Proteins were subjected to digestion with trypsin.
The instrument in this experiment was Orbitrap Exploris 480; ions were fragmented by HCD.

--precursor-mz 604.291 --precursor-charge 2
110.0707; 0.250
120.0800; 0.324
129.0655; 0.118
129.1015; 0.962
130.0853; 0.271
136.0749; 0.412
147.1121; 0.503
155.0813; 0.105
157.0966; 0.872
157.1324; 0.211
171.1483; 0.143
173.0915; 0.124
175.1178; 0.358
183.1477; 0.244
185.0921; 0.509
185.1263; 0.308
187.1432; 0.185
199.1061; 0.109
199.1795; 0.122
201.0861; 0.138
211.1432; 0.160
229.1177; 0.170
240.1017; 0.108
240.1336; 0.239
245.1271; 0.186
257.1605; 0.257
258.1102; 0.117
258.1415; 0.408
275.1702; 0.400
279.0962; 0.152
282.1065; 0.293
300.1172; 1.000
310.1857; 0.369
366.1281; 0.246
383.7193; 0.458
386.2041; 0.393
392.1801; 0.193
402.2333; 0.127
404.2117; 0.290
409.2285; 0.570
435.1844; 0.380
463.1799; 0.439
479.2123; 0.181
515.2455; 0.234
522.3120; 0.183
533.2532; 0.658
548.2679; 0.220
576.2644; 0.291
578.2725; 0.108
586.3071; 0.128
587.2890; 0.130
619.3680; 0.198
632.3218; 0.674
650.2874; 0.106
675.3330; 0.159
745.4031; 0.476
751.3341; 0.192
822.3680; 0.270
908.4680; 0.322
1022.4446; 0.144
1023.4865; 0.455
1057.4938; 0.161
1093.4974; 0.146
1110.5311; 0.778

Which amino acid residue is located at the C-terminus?
That is lysine (K).

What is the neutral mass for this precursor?
1206.567 Da. Working: subtract the proton mass 1.00728 from the m/z, then multiply by 2.

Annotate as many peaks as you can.
y1-H2O = 129.1015 | y1-NH3 = 130.0853 | immonium Y = 136.0749 | y1 = 147.1121 | a2 = 157.0966 | b2 = 185.0921 | int. VE = 229.1177 | y2-H2O = 257.1605 | y2-NH3 = 258.1415 | y2 = 275.1702 | int. DY = 279.0962 | b3-H2O = 282.1065 | b3 = 300.1172 | int. SDY = 366.1281 | y3-H2O = 386.2041 | int. DYL = 392.1801 | y3 = 404.2117 | a4 = 435.1844 | b4 = 463.1799 | int. SDYL = 479.2123 | y4-H2O = 515.2455 | y4 = 533.2532 | a5 = 548.2679 | b5 = 576.2644 | y5 = 632.3218 | b6 = 675.3330 | y6 = 745.4031 | y7 = 908.4680 | y8 = 1023.4865 | y9-NH3 = 1093.4974 | y9 = 1110.5311

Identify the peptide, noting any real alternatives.
1) PSDYLVEEQK (confidence 99%)

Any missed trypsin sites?
None were missed.

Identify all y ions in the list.
y1, y2, y3, y4, y5, y6, y7, y8 and y9.